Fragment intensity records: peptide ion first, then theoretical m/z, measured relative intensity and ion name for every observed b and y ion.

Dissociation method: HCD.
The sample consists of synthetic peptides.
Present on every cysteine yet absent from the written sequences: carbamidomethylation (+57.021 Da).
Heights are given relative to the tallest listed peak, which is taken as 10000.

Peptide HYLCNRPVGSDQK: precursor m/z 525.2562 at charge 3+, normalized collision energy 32
147.113 = 1700 <y1+>
275.171 = 2600 <y2+>
301.130 = 5200 <b2+>
390.198 = 100 <y3+>
414.214 = 500 <b3+>
422.698 = 700 <b6++>
520.758 = 700 <b8++>
534.252 = 400 <y5+>
549.269 = 400 <b9++>
574.244 = 200 <b4+>
580.777 = 800 <y10++>
592.785 = 600 <b10++>
633.320 = 100 <y6+>
637.320 = 3601 <y11++>
650.299 = 10000 <b11++>
688.287 = 100 <b5+>
714.328 = 1100 <b12++>
718.851 = 3701 <y12++>
730.373 = 700 <y7+>
844.388 = 300 <b6+>
1160.548 = 200 <y10+>
1299.590 = 100 <b11+>

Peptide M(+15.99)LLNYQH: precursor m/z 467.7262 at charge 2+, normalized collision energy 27
156.077 = 5801 <y1+>
261.127 = 3601 <b2+>
284.135 = 1100 <y2+>
374.211 = 2900 <b3+>
447.199 = 2100 <y3+>
488.254 = 500 <b4+>
561.242 = 6201 <y4+>
651.317 = 600 <b5+>
674.326 = 10000 <y5+>
787.410 = 2000 <y6+>

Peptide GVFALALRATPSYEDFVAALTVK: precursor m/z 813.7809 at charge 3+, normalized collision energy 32
147.113 = 4382 <y1+>
157.097 = 1686 <b2+>
246.181 = 1573 <y2+>
304.166 = 5508 <b3+>
347.229 = 3147 <y3+>
375.203 = 3372 <b4+>
414.758 = 1461 <b8++>
460.313 = 2472 <y4+>
488.287 = 1686 <b5+>
531.350 = 2698 <y5+>
559.324 = 1349 <b6+>
602.387 = 7417 <y6+>
701.456 = 4607 <y7+>
720.374 = 3821 <y13++>
848.524 = 2360 <y8+>
899.546 = 2585 <b9+>
919.478 = 1236 <b17++>
941.009 = 3596 <y17++>
963.551 = 4607 <y9+>
976.528 = 5283 <y18++>
990.515 = 1573 <b19++>
1000.594 = 10000 <b10+>
1033.070 = 5620 <y19++>
1068.589 = 3035 <y20++>
1092.594 = 4045 <y10+>
1142.123 = 2135 <y21++>
1184.679 = 1798 <b12+>
1255.657 = 1910 <y11+>
1439.742 = 2585 <y13+>

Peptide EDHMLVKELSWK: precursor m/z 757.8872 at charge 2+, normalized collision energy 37
147.113 = 4399 <y1+>
333.192 = 3000 <y2+>
382.136 = 10000 <b3+>
420.224 = 2600 <y3+>
427.215 = 700 <b7++>
513.176 = 3899 <b4+>
533.308 = 1100 <y4+>
626.260 = 3301 <b5+>
662.351 = 900 <y5+>
725.329 = 2400 <b6+>
790.446 = 2500 <y6+>
889.514 = 2200 <y7+>
1002.598 = 1000 <y8+>
1133.639 = 700 <y9+>

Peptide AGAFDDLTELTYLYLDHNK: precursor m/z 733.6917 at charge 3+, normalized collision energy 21
129.066 = 1781 <b2+>
200.103 = 3425 <b3+>
261.156 = 274 <y2+>
347.171 = 1096 <b4+>
398.215 = 137 <y3+>
462.198 = 959 <b5+>
513.242 = 274 <y4+>
577.225 = 274 <b6+>
583.796 = 274 <y9++>
626.326 = 274 <y5+>
640.338 = 274 <y10++>
690.309 = 274 <b7+>
704.859 = 685 <y11++>
755.383 = 2466 <y12++>
789.389 = 548 <y6+>
811.925 = 1506 <y13++>
869.438 = 3425 <y14++>
902.473 = 411 <y7+>
926.952 = 10000 <y15++>
1000.486 = 7397 <y16++>
1036.005 = 1506 <y17++>
1064.515 = 1096 <y18++>
1065.536 = 1233 <y8+>
1166.584 = 137 <y9+>

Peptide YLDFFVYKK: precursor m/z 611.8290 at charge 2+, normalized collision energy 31
147.113 = 900 <y1+>
275.208 = 1300 <y2+>
277.155 = 2200 <b2+>
392.182 = 1899 <b3+>
438.271 = 2100 <y3+>
473.755 = 400 <y7++>
530.297 = 900 <y8++>
537.340 = 1100 <y4+>
539.250 = 100 <b4+>
684.408 = 2000 <y5+>
785.387 = 100 <b6+>
831.476 = 2600 <y6+>
946.503 = 10000 <y7+>
1059.587 = 2100 <y8+>

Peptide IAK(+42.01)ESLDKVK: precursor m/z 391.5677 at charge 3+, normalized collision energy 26
147.113 = 1100 <y1+>
185.128 = 800 <b2+>
245.155 = 100 <y4++>
246.181 = 800 <y2+>
286.158 = 100 <b5++>
301.697 = 200 <y5++>
345.213 = 300 <y6++>
355.234 = 600 <b3+>
374.276 = 1100 <y3+>
409.735 = 100 <y7++>
484.277 = 300 <b4+>
489.303 = 2300 <y4+>
494.787 = 5400 <y8++>
530.306 = 10000 <y9++>
571.309 = 500 <b5+>
602.387 = 800 <y5+>
689.419 = 3000 <y6+>
818.462 = 4500 <y7+>

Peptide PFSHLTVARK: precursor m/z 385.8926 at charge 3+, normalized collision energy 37
147.113 = 1100 <y1+>
235.113 = 1000 <b4++>
245.128 = 1100 <b2+>
303.214 = 500 <y2+>
332.160 = 1300 <b3+>
344.229 = 200 <y6++>
374.251 = 2400 <y3+>
412.759 = 1000 <y7++>
469.219 = 1700 <b4+>
473.319 = 3999 <y4+>
529.809 = 200 <y9++>
574.367 = 10000 <y5+>
687.451 = 6099 <y6+>
824.510 = 400 <y7+>
911.542 = 200 <y8+>

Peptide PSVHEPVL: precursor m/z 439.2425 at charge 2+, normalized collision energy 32
132.102 = 1600 <y1+>
185.092 = 500 <b2+>
211.113 = 200 <b4++>
231.170 = 500 <y2+>
275.635 = 1500 <b5++>
284.160 = 100 <b3+>
324.161 = 10000 <b6++>
328.223 = 600 <y3+>
373.695 = 400 <b7++>
421.219 = 1400 <b4+>
457.266 = 200 <y4+>
550.262 = 6299 <b5+>
594.325 = 100 <y5+>
647.315 = 1000 <b6+>
746.383 = 900 <b7+>
780.425 = 200 <y7+>

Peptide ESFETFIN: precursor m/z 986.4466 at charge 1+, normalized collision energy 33
133.061 = 2203 <y1+>
217.082 = 2203 <b2+>
246.145 = 6104 <y2+>
364.150 = 10000 <b3+>
393.213 = 847 <y3+>
493.193 = 4407 <b4+>
594.241 = 9321 <b5+>
741.309 = 2712 <b6+>

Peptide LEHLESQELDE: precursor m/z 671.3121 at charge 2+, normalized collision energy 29
148.060 = 2300 <y1+>
263.087 = 7002 <y2+>
380.193 = 1700 <b3+>
483.730 = 2500 <b8++>
493.277 = 600 <b4+>
505.214 = 400 <y4+>
622.320 = 3201 <b5+>
709.352 = 700 <b6+>
837.410 = 3401 <b7+>
966.453 = 10000 <b8+>
1079.537 = 4600 <b9+>
1194.564 = 1801 <b10+>

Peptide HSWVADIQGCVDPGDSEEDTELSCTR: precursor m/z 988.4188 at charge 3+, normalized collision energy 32
175.119 = 2100 <y1+>
225.098 = 1500 <b2+>
276.167 = 1100 <y2+>
405.201 = 1300 <b7++>
411.178 = 1700 <b3+>
436.197 = 2200 <y3+>
497.741 = 900 <b9++>
510.246 = 2600 <b4+>
523.229 = 5698 <y4+>
581.283 = 2100 <b5+>
636.313 = 4500 <y5+>
696.310 = 6602 <b6+>
765.356 = 2600 <y6+>
798.328 = 10000 <y14++>
809.394 = 4900 <b7+>
855.842 = 900 <y15++>
866.404 = 4399 <y7+>
937.453 = 3999 <b8+>
981.431 = 3799 <y8+>
994.474 = 1500 <b9+>
1110.473 = 3999 <y9+>
1154.505 = 2100 <b10+>
1239.516 = 2200 <y10+>
1253.573 = 1200 <b11+>
1326.548 = 3000 <y11+>
1368.600 = 5200 <b12+>
1441.575 = 800 <y12+>
1498.596 = 1801 <y13+>
1595.649 = 6602 <y14+>
1710.676 = 1300 <y15+>

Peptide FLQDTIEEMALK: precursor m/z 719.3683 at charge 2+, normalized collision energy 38
147.113 = 7002 <y1+>
260.197 = 3201 <y2+>
261.160 = 3701 <b2+>
331.234 = 3301 <y3+>
462.274 = 5801 <y4+>
591.317 = 3899 <y5+>
720.360 = 10000 <y6+>
833.444 = 1801 <y7+>
934.491 = 4399 <y8+>
1049.518 = 6699 <y9+>
1177.577 = 2000 <y10+>

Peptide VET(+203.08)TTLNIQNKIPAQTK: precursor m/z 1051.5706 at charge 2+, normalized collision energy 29
147.113 = 100 <y1+>
229.118 = 600 <b2+>
248.160 = 900 <y2+>
376.219 = 600 <y3+>
447.256 = 300 <y4+>
544.309 = 10000 <y5+>
657.393 = 1100 <y6+>
684.404 = 100 <y12++>
734.928 = 400 <y13++>
785.452 = 900 <y14++>
899.531 = 800 <y8+>
1027.589 = 1400 <y9+>
1140.674 = 800 <y10+>
1254.716 = 1400 <y11+>
1367.801 = 500 <y12+>
1468.848 = 100 <y13+>
1558.832 = 200 <b12+>